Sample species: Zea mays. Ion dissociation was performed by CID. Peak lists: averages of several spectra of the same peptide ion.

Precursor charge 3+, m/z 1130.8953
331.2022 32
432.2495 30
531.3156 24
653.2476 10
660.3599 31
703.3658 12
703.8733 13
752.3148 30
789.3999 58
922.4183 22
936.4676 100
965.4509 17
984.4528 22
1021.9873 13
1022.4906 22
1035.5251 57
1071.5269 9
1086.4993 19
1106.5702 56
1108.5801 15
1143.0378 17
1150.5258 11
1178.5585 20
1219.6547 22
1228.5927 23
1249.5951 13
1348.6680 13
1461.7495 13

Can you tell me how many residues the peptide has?
The peptide is 31 residues long.

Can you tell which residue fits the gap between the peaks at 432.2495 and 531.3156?
Delta = 99.0661; match: valine (V) (residue mass 99.0684).

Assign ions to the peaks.
331.2022: y3 +GVR; 432.2495: y4 +T; 531.3156: y5 +V; 660.3599: y6 +E; 789.3999: y7 +E; 936.4676: y8 +F; 1106.5702: y10 +AV; 1219.6547: y11 +L; 703.3658: y12^2 +W; 965.4509: y17^2; 1021.9873: y18^2 +L; 1071.5269: y19^2 +V; 1178.5585: y21^2 +DV; 653.2476: b6; 752.3148: b7 +V; 922.4183: b9 +GL; 1150.5258: b11 +LD; 1249.5951: b12 +V; 1348.6680: b13 +V; 1461.7495: b14 +L; 703.8733: y12^2 iso1; 1022.4906: y18^2 iso1

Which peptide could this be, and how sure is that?
- FFGGDEVGLLDVVLGC[Carbamidomethyl]GSYWLAVFEEVTGVR (prob. 99%)